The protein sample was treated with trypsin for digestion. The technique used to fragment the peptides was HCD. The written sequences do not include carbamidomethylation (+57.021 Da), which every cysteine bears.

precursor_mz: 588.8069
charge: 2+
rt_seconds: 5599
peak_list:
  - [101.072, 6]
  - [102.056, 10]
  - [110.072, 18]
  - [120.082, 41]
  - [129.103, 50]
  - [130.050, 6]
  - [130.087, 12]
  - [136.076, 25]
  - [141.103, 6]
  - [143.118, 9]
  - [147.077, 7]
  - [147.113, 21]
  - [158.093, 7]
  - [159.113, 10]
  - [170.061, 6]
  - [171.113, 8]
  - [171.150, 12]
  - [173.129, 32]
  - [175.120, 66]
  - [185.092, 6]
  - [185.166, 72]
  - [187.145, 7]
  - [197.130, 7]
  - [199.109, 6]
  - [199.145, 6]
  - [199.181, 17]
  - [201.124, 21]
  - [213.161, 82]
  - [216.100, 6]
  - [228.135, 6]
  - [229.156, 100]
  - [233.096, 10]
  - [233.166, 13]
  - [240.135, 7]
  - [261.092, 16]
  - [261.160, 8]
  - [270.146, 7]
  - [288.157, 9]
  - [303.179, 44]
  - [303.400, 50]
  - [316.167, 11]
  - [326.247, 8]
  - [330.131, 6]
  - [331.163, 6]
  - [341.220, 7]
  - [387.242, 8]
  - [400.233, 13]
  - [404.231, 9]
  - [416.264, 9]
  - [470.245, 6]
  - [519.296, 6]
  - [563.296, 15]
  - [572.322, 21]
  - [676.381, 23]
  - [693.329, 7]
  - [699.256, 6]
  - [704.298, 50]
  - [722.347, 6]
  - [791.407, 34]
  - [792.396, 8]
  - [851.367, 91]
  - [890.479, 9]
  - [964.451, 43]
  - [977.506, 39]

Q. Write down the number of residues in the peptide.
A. 10 residues in total.

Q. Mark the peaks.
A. 175.120 = y1, 303.179 = y2, 704.298 = y6, 851.367 = y7, 964.451 = y8, 213.161 = b2, 326.247 = b3, 158.093 = y1-NH3, 185.166 = a2, 101.072 = Imm-Q, 120.082 = Imm-F

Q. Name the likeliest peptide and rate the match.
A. VLIFGNDDQR, probability 99%

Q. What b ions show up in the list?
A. b2 and b3.

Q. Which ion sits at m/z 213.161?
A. m/z 213.161 is assigned as b2, that is, the first 2 residues (VL), charge 1+.